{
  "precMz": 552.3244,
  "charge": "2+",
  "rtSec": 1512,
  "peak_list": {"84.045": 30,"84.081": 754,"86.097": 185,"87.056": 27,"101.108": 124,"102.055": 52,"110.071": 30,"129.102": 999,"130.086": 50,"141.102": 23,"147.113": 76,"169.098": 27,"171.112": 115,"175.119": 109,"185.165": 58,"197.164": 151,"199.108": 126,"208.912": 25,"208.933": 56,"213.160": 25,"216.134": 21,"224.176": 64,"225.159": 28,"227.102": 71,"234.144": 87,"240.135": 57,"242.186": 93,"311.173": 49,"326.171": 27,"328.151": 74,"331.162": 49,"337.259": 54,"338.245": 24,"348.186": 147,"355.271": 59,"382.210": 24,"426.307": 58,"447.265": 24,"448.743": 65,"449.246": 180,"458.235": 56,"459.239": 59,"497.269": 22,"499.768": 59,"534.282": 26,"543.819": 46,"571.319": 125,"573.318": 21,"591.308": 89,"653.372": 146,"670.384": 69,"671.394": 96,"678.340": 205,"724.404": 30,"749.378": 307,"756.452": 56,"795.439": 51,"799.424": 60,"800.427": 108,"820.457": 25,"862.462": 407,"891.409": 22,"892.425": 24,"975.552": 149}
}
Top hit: KLLASGSVNSK 99%
Modifications: none | Calculated monoisotopic mass: 1102.6346 Da | Precursor mass error: -0.3 ppm | Intensity explained: 63% | Protein: Zn-ribbon protein (RAM_05955, A0A9R0NS90) | Residues: 84-94 | Organism: Amycolatopsis mediterranei | Precursor neutral mass: 1102.634 Da | Residues whose order the peaks leave open: S7-V8
Fragment matches:
84.081 immonium K-NH3
86.097 immonium L/I
87.056 immonium N
101.108 a1
129.102 y1-H2O
130.086 y1-NH3
147.113 y1
216.134 y2-H2O
224.176 b2-H2O
225.159 b2-NH3
234.144 y2
242.186 b2
331.162 y3-NH3
337.259 b3-H2O
338.245 b3-NH3
348.186 y3
355.271 b3
426.307 b4
534.282 y5
591.308 y6
678.340 y7
749.378 y8
756.452 b8
862.462 y9
975.552 y10

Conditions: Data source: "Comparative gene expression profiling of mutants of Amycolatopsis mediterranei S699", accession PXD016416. The biological source of the sample is Amycolatopsis mediterranei S699. Sample conditions: material: cells. The protease used was trypsin. Which instrument? Q Exactive.